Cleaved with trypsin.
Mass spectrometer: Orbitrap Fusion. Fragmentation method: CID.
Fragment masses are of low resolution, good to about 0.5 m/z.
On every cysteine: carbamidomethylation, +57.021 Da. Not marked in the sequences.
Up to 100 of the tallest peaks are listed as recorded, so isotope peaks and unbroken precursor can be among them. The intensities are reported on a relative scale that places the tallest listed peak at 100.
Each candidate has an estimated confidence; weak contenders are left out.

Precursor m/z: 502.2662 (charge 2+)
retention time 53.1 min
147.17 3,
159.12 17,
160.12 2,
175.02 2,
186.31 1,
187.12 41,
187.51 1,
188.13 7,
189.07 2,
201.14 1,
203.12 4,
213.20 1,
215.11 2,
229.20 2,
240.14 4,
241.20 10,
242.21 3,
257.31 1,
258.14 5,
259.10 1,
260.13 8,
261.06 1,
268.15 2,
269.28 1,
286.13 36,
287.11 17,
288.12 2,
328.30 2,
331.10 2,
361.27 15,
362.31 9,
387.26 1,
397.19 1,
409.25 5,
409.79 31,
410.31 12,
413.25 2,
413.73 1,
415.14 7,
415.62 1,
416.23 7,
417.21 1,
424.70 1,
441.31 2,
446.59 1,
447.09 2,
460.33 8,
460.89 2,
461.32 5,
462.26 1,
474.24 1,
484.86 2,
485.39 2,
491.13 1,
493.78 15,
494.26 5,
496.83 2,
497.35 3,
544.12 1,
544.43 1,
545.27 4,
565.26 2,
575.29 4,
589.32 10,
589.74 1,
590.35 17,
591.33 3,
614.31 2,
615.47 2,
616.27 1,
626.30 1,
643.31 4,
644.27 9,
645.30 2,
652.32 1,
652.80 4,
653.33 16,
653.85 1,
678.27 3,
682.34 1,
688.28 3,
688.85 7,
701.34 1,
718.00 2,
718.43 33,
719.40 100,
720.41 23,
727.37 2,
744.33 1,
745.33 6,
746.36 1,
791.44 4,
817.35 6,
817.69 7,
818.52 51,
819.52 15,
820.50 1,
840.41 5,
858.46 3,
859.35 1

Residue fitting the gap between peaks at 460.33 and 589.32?
The match is glutamate (E): gap 128.99, residue mass 129.04.

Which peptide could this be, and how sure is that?
DAVEEVTLK [very strong, 99%]

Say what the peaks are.
187.12 = b2+; 286.13 = b3+; 718.43 = y6+; 159.12 = a2+; 361.27 = y3+; 589.32 = y5+; 260.13 = y2+; 460.33 = y4+; 415.14 = b4+; 258.14 = a3+; 409.25 = y7++; 643.31 = b6+; 147.17 = y1+; 268.15 = b3-H2O+